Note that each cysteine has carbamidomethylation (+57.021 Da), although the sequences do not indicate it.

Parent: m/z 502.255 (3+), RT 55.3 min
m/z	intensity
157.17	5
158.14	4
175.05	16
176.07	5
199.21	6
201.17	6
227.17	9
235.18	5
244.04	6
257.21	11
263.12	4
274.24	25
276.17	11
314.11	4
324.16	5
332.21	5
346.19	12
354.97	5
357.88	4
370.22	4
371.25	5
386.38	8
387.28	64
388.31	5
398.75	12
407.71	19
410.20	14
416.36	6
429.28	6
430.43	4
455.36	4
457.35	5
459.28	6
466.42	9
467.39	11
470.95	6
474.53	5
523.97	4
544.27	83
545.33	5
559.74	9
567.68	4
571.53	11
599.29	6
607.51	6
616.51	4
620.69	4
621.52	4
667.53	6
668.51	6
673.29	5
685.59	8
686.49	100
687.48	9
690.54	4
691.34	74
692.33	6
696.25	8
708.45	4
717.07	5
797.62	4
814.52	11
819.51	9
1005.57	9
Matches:
1. HGEYGFQN[Deamidated]ALIVR: 0.98
Calculated mass: 1503.7470 Da | Intensity explained: 68% | Backbone bonds with an ion: 9 of 12 | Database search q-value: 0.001 | Stretches of unproven order: H1-E3, Y4-G5
Fragment matches:
  157.17 y1-H2O
  175.05 y1
  257.21 y2-NH3
  274.24 y2
  324.16 b3
  346.19 b6^2
  387.28 y3
  388.31 y3 iso1
  407.71 y7^2
  410.20 b7^2
  544.27 b5
  545.33 b5 iso1
  559.74 b10^2
  571.53 y5
  616.51 b11^2
  673.29 b6-H2O
  686.49 y6
  687.48 y6 iso1
  691.34 b6
  692.33 b6 iso1
  814.52 y7
  819.51 b7
  1005.57 b9

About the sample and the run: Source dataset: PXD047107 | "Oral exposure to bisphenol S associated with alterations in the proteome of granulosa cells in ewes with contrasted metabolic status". Material from Ovis aries was analysed. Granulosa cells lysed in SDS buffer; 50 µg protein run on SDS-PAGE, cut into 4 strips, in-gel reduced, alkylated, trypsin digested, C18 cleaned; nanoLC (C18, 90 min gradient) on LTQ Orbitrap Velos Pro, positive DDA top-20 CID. Conditions of this sample: strain: Ile-de-France; material: granulosa cells from preovulatory follicles; fraction: gel band 2. Proteins were cut into peptides with trypsin. Instrument for these spectra: LTQ Orbitrap Velos. The fragment scans are low resolution (about ±0.5 m/z).